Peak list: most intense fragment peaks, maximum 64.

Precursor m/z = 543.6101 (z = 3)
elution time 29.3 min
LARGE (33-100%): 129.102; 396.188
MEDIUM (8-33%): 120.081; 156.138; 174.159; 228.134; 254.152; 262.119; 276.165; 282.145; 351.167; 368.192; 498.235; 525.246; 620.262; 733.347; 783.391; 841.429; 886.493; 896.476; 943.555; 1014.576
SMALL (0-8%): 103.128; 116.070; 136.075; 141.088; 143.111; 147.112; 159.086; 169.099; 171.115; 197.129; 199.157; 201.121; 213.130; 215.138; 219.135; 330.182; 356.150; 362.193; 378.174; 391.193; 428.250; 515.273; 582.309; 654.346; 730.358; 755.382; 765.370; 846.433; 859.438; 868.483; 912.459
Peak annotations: y2 +TR 276.17 | y3 +D 391.19 | y5 +ND 620.26 | y6 +L 733.35 | y7 +I 846.43 | b4 428.25 | b6 +PE 654.35 | b7 +E 783.39 | b8 +I 896.48 | b5-18(2+) 254.15 | b7-18 765.37 | a8 868.48
Best match: KADLPEEILNDDTR
Confidence in the match: 0.99
Theoretical neutral mass: 1627.8053 Da; Share of listed intensity explained: 19%; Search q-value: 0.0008

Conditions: Enzyme: trypsin.